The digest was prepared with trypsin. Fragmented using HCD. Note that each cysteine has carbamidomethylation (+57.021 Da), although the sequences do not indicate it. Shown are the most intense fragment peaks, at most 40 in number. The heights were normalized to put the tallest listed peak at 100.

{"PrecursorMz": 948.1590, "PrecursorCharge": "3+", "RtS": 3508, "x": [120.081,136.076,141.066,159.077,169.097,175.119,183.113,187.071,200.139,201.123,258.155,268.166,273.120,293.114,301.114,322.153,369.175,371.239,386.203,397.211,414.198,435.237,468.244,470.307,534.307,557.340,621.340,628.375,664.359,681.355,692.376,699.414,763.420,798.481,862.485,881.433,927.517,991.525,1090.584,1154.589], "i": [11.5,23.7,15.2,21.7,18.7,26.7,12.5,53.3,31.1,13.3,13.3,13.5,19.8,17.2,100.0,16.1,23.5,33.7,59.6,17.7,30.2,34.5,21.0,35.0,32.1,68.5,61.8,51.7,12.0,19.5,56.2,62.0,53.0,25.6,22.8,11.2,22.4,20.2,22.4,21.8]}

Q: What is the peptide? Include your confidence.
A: GENIPAVEAPVVADGVGLYEVAASVIM[+15.9949]R, probability 99%

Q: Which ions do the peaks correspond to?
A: 136.076 immonium Y, 159.077 a2, 169.097 int(PA), 175.119 y1, 187.071 b2, 258.155 y2-CH4SO, 268.166 int(PAV), 273.120 a3, 293.114 int(YE), 301.114 b3, 322.153 y2, 371.239 y3-CH4SO, 386.203 a4, 397.211 int(PAVE), 414.198 b4, 435.237 y3, 468.244 int(PAVEA), 470.307 y4-CH4SO, 534.307 y4, 557.340 y5-CH4SO, 621.340 y5, 628.375 y6-CH4SO, 681.355 b7, 692.376 y6, 699.414 y7-CH4SO, 763.420 y7, 798.481 y8-CH4SO, 862.485 y8, 881.433 b9, 991.525 y9, 1090.584 y10-CH4SO, 1154.589 y10

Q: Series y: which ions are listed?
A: y1, y2, y3, y4, y5, y6, y7, y8, y9 and y10.

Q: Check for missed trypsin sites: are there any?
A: None.

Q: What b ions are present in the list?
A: b2, b3, b4, b7 and b9.